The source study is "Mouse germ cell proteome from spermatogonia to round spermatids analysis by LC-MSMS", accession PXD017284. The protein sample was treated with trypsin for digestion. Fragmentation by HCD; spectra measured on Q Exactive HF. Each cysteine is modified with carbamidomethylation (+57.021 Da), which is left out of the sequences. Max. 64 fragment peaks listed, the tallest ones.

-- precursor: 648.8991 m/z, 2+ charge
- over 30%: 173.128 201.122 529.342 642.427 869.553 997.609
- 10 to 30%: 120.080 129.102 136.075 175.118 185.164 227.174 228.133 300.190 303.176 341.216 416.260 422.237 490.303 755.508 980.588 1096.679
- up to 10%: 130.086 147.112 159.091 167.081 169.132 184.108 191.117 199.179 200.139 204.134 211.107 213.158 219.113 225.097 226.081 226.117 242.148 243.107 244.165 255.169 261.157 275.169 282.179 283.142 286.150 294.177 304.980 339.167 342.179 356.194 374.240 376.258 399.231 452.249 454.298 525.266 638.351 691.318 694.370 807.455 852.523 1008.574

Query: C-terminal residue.
Arginine, i.e. R.

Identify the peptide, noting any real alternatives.
SLVQNLLLIQR - very strong, 99%

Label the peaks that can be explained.
mz,ion
175.12,y1
303.18,y2
416.26,y3
529.34,y4
642.43,y5
755.51,y6
869.55,y7
997.61,y8
1096.68,y9
201.12,b2
300.19,b3
286.15,y2-NH3
399.23,y3-NH3
852.52,y7-NH3
980.59,y8-NH3
282.18,b3-H2O
525.27,b5-NH3
638.35,b6-NH3
173.13,a2
185.16,LV-CO internal
199.18,LL-CO internal
200.14,VQ-CO internal
213.16,LV internal
227.17,LL internal
228.13,VQ internal
242.15,IQ internal
243.11,QN internal
341.22,LVQ internal
342.18,VQN internal
356.19,QNL internal
454.30,NLLL internal

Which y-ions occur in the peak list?
y1, y2, y3, y4, y5, y6, y7, y8 and y9.

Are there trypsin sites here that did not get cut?
Missed cleavages: none.